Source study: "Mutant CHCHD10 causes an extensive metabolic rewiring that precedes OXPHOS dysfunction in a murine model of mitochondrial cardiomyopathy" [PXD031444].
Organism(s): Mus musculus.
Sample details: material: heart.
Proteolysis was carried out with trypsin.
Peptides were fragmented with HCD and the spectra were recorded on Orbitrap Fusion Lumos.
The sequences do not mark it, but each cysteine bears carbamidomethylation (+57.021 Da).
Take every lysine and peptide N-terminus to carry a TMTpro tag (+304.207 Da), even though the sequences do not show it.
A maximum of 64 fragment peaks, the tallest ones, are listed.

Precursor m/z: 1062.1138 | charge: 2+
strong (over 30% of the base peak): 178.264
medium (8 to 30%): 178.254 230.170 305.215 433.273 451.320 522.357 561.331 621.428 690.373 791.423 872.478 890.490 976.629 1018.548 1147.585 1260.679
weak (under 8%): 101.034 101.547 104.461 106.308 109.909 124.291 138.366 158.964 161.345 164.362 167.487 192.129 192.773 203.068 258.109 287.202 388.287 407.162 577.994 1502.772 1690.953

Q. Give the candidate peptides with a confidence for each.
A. QGAETVQELLEVAK (confident)

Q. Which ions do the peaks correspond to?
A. 451.320 y1+, 522.357 y2+, 621.428 y3+, 976.629 y6+, 1690.953 y13+, 433.273 b1+, 561.331 b3+, 690.373 b4+, 791.423 b5+, 890.490 b6+, 1018.548 b7+, 1147.585 b8+, 1260.679 b9+, 872.478 b6-H2O+, 258.109 int. QE, 305.215 cleaved tag

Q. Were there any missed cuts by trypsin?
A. Count: 0.

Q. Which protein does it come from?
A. Ectonucleoside triphosphate diphosphohydrolase 5 (Entpd5, Q9WUZ9), residues 98 to 111.

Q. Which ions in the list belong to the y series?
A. y1, y2, y3, y6 and y13.

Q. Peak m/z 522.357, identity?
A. The annotation at m/z 522.357 is y2+, which stands for the last 2 residues (AK), charge 1+.